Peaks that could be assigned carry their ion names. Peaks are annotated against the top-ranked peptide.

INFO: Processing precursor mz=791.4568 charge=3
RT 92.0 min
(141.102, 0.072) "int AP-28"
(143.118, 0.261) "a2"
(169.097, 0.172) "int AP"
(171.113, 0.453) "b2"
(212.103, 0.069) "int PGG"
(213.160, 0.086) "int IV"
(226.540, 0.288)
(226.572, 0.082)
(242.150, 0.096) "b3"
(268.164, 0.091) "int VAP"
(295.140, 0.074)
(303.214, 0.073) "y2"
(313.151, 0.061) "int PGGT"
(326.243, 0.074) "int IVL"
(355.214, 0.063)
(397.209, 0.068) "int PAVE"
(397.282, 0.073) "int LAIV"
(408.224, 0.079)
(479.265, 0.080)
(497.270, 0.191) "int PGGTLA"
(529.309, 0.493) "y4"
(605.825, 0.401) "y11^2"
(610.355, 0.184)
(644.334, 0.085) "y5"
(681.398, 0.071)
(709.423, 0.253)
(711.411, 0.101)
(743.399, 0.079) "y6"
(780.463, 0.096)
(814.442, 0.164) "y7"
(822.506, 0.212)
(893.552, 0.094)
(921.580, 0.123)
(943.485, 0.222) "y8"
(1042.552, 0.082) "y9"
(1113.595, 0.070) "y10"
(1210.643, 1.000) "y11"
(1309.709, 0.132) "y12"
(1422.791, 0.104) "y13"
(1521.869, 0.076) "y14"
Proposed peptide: AVAPGGTLAIVLVPAVEAVDPEKR (0.99)
Modifications: none
Calculated monoisotopic mass: 2371.3475 Da
Precursor error: +0.5 ppm
Intensity explained: 73%
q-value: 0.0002
Neutral mass: 2371.349 Da

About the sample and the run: Taxon: Fomitopsis pinicola. Enzyme: trypsin. Recorded on Orbitrap Exploris 480.